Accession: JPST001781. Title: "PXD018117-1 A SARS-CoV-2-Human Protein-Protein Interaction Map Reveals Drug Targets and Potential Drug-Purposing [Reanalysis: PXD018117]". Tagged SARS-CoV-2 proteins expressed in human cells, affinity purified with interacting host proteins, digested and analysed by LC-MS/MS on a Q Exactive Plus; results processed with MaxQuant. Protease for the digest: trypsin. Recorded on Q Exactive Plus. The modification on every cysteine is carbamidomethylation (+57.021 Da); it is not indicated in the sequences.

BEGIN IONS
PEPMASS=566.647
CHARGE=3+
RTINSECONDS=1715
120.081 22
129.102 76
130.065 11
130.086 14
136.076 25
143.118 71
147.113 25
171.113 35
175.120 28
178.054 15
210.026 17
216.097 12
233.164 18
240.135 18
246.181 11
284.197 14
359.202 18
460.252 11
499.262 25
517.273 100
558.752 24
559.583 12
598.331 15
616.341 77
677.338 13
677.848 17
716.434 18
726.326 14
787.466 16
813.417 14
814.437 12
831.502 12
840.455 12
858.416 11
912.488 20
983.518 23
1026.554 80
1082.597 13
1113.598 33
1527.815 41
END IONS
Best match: AVLMEKPDVVVGTPSR
Probability: 99%
Modifications: none | Chemical formula: C74H128N20O23S | Matched intensity: 55% | Precursor neutral mass: 1696.919 Da
Identified fragments:
m/z 143.118: a2+
m/z 171.113: b2+
m/z 175.120: y1+
m/z 284.197: b3+
m/z 359.202: y3+
m/z 460.252: y4+
m/z 499.262: y5-H2O+
m/z 517.273: y5+
m/z 598.331: y6-H2O+
m/z 616.341: y6+
m/z 912.488: y9-NH3+
m/z 983.518: b9+
m/z 1026.554: y10+
m/z 1082.597: b10+
m/z 1527.815: y14+